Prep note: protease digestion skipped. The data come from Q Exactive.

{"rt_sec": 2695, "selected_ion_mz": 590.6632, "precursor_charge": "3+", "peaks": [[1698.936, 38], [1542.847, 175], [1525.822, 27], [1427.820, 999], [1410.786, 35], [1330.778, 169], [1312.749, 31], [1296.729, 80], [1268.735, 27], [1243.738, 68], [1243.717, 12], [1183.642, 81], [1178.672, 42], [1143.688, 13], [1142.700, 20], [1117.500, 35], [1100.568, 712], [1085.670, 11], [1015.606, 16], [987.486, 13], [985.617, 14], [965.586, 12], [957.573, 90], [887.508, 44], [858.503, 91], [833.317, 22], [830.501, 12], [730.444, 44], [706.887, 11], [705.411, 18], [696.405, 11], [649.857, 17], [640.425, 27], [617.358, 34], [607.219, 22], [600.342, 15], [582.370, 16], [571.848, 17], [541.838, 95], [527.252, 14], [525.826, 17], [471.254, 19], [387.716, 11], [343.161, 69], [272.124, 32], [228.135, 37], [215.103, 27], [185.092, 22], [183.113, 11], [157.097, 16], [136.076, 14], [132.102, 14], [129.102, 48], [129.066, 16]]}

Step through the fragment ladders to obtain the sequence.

Given a precursor m/z of 590.6632 and a charge of 3+, the neutral mass equals 1768.968 Da.

Take water plus a proton (19.018) as the start and read the y series from the C-terminus:
y1 132.102: +113.084 = L/I
y? 617.358: +485.256 = residues left unassigned
y? 730.444: +113.086 = L/I
y? 858.503: +128.059 = Q
y? 957.573: +99.070 = V
y? 1085.670: +128.097 = K
y? 1142.700: +57.030 = G
y? 1243.738: +101.038 = T
y? 1330.778: +87.040 = S
y? 1427.820: +97.042 = P
y? 1542.847: +115.027 = D
y? 1698.936: +156.089 = possibly R, or G + V
Final y -> MH+: 71.04 = A

b series | from N-terminus | start H+ (1.007):
b? 129.066: +128.059 = possibly Q, or A + G
b? 228.135: +99.069 = V
b? 343.161: +115.026 = D
b? 527.252: +184.091 = possibly P + S

b 129.066 plus y 1698.936 differs from the neutral mass plus two protons by 57.02 = G

Sequence with mass gaps: AGVDPSTGKVQL<485.256>L. Read L as L or I.

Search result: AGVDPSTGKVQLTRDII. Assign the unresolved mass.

- TRDI: calculated 485.260, observed 485.256
Calculated mass 1768.968 Da; observed 1768.968 Da.

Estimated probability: 99%
What each peak is: 1427.82 is y(13), 1542.85 is y(14), 1330.78 is y(12), 858.50 is y(7), 957.57 is y(8), 343.16 is b(4), 1243.74 is y(11), 129.10 is internal-GV-CO, 730.44 is y(6), 1698.94 is y(16), 228.14 is b(3), 617.36 is y(5), 272.12 is internal-GVD, 1312.75 is y(12)-H2O, 215.10 is internal-VD, 185.09 is internal-PS, 1142.70 is y(10), 471.25 is internal-PSTGK, 705.41 is y(13)-H2O^2, 571.85 is y(10)^2, 129.07 is b(2), 157.10 is internal-GV, 600.34 is y(5)-NH3, 527.25 is b(6), 132.10 is y(1), 1085.67 is y(9)